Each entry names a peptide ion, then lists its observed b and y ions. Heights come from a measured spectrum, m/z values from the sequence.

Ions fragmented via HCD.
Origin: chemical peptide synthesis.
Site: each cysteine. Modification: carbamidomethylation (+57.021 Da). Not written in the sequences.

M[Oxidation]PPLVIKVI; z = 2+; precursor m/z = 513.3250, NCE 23
132.102:12 "y1";
231.170:32 "y2";
245.095:31 "b2";
342.148:2 "b3";
359.265:21 "y3";
391.281:100 "y7^2+";
398.243:9 "b7^2+";
439.807:16 "y8^2+";
447.778:91 "b8^2+";
455.232:8 "b4";
472.349:11 "y4";
554.301:15 "b5";
571.418:13 "y5";
667.385:39 "b6";
684.502:6 "y6";
781.555:70 "y7";
795.480:28 "b7";
878.607:14 "y8";
894.548:10 "b8"

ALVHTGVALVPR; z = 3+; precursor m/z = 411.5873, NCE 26
136.589:2 "y2^2+";
175.119:17 "y1";
185.128:18 "b2";
186.124:3 "y3^2+";
242.666:4 "y4^2+";
272.172:100 "y2";
278.184:4 "y5^2+";
284.197:2 "b3";
290.166:2 "b6^2+";
339.700:3 "b7^2+";
371.240:89 "y3";
375.219:3 "b8^2+";
421.256:6 "b4";
475.283:14 "y9^2+";
484.324:77 "y4";
522.303:6 "b5";
524.817:17 "y10^2+";
555.361:53 "y5";
579.325:27 "b6";
581.359:6 "y11^2+";
654.430:2 "y6";
678.393:45 "b7";
711.451:8 "y7";
749.430:44 "b8";
812.499:17 "y8";
862.515:17 "b9"

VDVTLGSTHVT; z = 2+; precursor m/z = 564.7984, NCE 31
110.071:46 "H immonium";
120.066:13 "y1";
215.103:81 "b2";
219.134:3 "y2";
314.171:29 "b3";
356.193:29 "y3";
357.693:4 "y7^2+";
415.219:22 "b4";
457.241:11 "y4";
528.303:4 "b5";
544.273:11 "y5";
601.294:100 "y6";
714.378:68 "y7";
815.426:83 "y8";
910.463:9 "b9";
914.494:23 "y9";
1029.521:21 "y10"

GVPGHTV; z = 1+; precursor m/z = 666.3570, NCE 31
356.193:20 "y3";
413.214:5 "y4";
448.230:11 "b5";
510.267:100 "y5";
549.278:5 "b6"

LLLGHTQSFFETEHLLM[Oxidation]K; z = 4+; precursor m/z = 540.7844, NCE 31
147.113:13 "y1";
227.175:47 "b2";
294.148:14 "y2";
329.191:13 "y5^2+";
393.713:2 "y6^2+";
407.232:12 "y3";
444.236:14 "y7^2+";
508.758:7 "y8^2+";
520.316:13 "y4";
582.292:15 "y9^2+";
588.619:43 "y14^3+";
607.626:33 "y15^3+";
645.321:100 "y16^3+";
655.826:4 "y10^2+";
657.375:19 "y5";
683.015:36 "y17^3+";
699.342:13 "y11^2+";
763.371:7 "y12^2+";
786.418:9 "y6";
813.895:21 "y13^2+";
820.907:9 "b14^2+";
877.449:3 "b15^2+";
882.425:3 "y14^2+";
887.466:16 "y7";
910.935:8 "y15^2+";
967.477:1 "y16^2+";
1016.508:11 "y8";
1163.577:7 "y9";
1310.645:1 "y10";
1397.677:3 "y11"